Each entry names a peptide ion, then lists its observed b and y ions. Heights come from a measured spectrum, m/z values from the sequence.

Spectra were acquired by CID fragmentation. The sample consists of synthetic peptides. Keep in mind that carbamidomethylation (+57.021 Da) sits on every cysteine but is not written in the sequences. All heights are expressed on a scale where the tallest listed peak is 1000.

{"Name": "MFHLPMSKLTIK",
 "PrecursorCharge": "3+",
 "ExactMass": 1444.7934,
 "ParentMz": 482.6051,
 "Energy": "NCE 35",
 "ions": {"147.113": [30, "y1"],"181.126": [1, "y3++"],"237.668": [3, "y4++"],"260.197": [10, "y2"],"265.133": [2, "b4++"],"279.116": [98, "b2"],"301.715": [10, "y5++"],"313.660": [7, "b5++"],"345.231": [30, "y6++"],"361.245": [22, "y3"],"379.180": [12, "b6++"],"410.752": [14, "y7++"],"416.175": [147, "b3"],"422.696": [7, "b7++"],"459.278": [193, "y8++"],"474.329": [487, "y4"],"515.820": [186, "y9++"],"529.259": [89, "b4"],"543.285": [49, "b9++"],"584.350": [1000, "y10++"],"602.424": [33, "y5"],"626.312": [17, "b5"],"650.351": [108, "b11++"],"657.884": [450, "y11++"],"689.456": [71, "y6"],"757.352": [19, "b6"],"820.496": [18, "y7"],"844.384": [20, "b7"],"917.549": [250, "y8"],"972.479": [6, "b8"],"1030.633": [16, "y9"],"1085.563": [4, "b9"],"1186.611": [2, "b10"]}}

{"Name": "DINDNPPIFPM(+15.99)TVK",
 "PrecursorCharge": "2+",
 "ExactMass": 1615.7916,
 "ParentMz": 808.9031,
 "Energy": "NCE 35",
 "ions": {"229.118": [1, "b2"],"246.181": [3, "y2"],"343.161": [25, "b3"],"347.229": [11, "y3"],"458.188": [58, "b4"],"474.765": [4, "y8++"],"494.264": [5, "y4"],"523.291": [79, "y9++"],"572.231": [342, "b5"],"580.313": [25, "y10++"],"591.317": [458, "y5"],"637.826": [6, "y11++"],"669.284": [54, "b6"],"694.848": [104, "y12++"],"738.385": [458, "y6"],"766.337": [5, "b7"],"851.470": [14, "y7"],"879.421": [195, "b8"],"948.522": [183, "y8"],"1026.489": [189, "b9"],"1045.575": [1000, "y9"],"1123.542": [5, "b10"],"1159.618": [134, "y10"],"1270.577": [11, "b11"],"1274.645": [35, "y11"],"1371.625": [6, "b12"],"1388.688": [4, "y12"],"1470.693": [46, "b13"]}}

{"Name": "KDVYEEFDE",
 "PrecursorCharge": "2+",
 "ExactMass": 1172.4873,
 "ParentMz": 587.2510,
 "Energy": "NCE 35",
 "ions": {"244.129": [50, "b2"],"263.087": [541, "y2"],"318.155": [32, "b5++"],"343.198": [215, "b3"],"382.677": [6, "b6++"],"410.156": [286, "y3"],"456.211": [65, "b7++"],"506.261": [451, "b4"],"513.724": [404, "b8++"],"539.198": [448, "y4"],"635.304": [760, "b5"],"668.241": [813, "y5"],"764.346": [598, "b6"],"831.304": [255, "y6"],"911.415": [1000, "b7"],"930.373": [36, "y7"],"1026.442": [815, "b8"],"1045.400": [32, "y8"]}}

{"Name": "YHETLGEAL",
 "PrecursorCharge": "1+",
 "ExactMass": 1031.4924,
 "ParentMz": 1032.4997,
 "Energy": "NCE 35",
 "ions": {"301.130": [36, "b2"],"332.182": [12, "y3"],"389.203": [4, "y4"],"430.172": [76, "b3"],"502.287": [12, "y5"],"531.220": [84, "b4"],"603.335": [35, "y6"],"644.304": [272, "b5"],"701.325": [128, "b6"],"732.377": [47, "y7"],"830.368": [688, "b7"],"869.436": [27, "y8"],"901.405": [1000, "b8"]}}